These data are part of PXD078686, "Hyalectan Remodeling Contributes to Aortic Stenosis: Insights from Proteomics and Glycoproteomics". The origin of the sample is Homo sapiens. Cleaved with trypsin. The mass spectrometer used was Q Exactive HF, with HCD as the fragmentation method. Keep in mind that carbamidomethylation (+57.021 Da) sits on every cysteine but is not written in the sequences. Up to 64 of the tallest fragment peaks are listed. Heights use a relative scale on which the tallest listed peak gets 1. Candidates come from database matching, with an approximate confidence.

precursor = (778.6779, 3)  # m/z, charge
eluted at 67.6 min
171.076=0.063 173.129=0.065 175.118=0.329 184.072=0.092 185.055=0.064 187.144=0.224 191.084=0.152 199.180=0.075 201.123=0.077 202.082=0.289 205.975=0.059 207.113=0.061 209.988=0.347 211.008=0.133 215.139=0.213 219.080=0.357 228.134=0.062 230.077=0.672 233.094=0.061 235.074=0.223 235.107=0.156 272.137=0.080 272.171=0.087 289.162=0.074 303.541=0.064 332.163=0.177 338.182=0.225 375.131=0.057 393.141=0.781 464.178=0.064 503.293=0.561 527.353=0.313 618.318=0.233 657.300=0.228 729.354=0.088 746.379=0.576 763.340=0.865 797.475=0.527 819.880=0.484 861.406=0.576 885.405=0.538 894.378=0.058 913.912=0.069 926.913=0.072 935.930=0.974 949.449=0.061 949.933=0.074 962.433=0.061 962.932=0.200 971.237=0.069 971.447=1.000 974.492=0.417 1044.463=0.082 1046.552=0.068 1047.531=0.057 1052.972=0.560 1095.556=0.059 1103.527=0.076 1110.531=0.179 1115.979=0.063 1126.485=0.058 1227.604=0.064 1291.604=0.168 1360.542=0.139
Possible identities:
- NDYATMLPDSTEIDQDTINR and a sodium ion in place of a proton (+21.982 Da), position not fixed by the fragments 90%
Protein match: Collagen alpha-2(VI) chain (COL6A2, P12110)
Residues: 214-233
Species: Homo sapiens
Precursor neutral mass: 2333.012 Da
Peak annotations:
mz,ion
175.118,y1 +R
289.162,y2 +N
503.293,y4 +TI
618.318,y5 +D
746.379,y6 +Q
861.406,y7 +D
974.492,y8 +I
1103.527,y9 +E
1291.604,y11 +ST
763.340,y13 2+ +PD(na)
819.880,y14 2+ +L
885.405,y15 2+ +M
935.930,y16 2+ +T
971.447,y17 2+ +A
1052.972,y18 2+ +Y
230.077,b2 +ND
393.141,b3 +Y
464.178,b4 +A
1360.542,b12
272.137,y2-NH3
729.354,y6-NH3
926.913,y16-H2O 2+
962.433,y17-H2O 2+
962.932,y17-NH3 2+
1044.463,y18-NH3 2+
375.131,b3-H2O
202.082,a2
187.144,TI-CO internal
207.113,YA-CO internal
215.139,TI internal
228.134,IN internal
233.094,TM internal
235.107,YA internal